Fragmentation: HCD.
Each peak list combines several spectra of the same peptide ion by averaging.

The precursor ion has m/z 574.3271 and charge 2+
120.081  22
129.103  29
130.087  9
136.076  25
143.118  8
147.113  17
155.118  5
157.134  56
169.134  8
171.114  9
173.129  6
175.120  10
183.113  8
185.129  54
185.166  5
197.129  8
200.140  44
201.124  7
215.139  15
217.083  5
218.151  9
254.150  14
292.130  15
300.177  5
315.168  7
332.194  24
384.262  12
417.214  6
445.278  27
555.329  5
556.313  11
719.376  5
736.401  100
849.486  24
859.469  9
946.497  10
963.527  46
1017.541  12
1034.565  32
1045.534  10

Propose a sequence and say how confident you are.
IANIYQLNAK (prob. 0.99)

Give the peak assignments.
{"y1": 147.113, "y2": 218.151, "y3": 332.194, "y4": 445.278, "y6": 736.401, "y7": 849.486, "y8": 963.527, "y9": 1034.565, "b2": 185.129, "y1-H2O": 129.103, "y1-NH3": 130.087, "y2-H2O": 200.140, "y2-NH3": 201.124, "y3-NH3": 315.168, "y5-NH3": 556.313, "y6-NH3": 719.376, "y8-NH3": 946.497, "y9-NH3": 1017.541, "a2": 157.134, "internal YQ": 292.130, "imm. Y": 136.076}

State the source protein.
Putative polysaccharide export protein GfcE (gfcE, P0A932), residues 312 to 321.

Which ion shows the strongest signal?
What appears at m/z 736.401 is y6, namely the last 6 residues (YQLNAK), charge 1+.

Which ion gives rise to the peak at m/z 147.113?
m/z 147.113 is y1: the last residue (K), charge 1+.